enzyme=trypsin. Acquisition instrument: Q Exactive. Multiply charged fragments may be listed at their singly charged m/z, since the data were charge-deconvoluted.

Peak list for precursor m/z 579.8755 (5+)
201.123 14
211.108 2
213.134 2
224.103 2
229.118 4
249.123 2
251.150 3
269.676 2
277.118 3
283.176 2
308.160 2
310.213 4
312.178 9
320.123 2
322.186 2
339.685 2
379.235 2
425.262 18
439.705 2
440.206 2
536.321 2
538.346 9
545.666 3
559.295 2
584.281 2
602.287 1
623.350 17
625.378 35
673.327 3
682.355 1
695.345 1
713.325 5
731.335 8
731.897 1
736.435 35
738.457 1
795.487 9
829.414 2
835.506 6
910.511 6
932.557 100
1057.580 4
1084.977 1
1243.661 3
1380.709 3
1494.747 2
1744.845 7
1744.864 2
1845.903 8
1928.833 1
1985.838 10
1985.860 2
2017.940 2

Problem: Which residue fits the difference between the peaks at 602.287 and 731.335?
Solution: Peak-to-peak difference 129.048; matches glutamate (E), residue mass 129.043.

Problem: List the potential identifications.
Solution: N(deam)GPGKFEFGDTSYNHWFDGLSLLHR [high]

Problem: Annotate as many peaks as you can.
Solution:
* 213.134 = y3(2+)
* 269.676 = y4(2+)
* 283.176 = internal PGK
* 312.178 = y2
* 320.123 = internal FGD
* 425.262 = y3
* 439.705 = b8(2+)
* 440.206 = b8(2+) isotope
* 538.346 = y4
* 584.281 = b6-18
* 602.287 = b6
* 625.378 = y5
* 673.327 = y17(3+)
* 682.355 = y11-17(2+)
* 713.325 = b7-18
* 731.335 = b7
* 738.457 = y6
* 795.487 = y7
* 829.414 = y13(2+)
* 910.511 = y8
* 1057.580 = y9
* 1243.661 = y10
* 1380.709 = y11
* 1494.747 = y12
* 1744.864 = y14
* 1845.903 = y15
* 1985.838 = b17
* 2017.940 = y17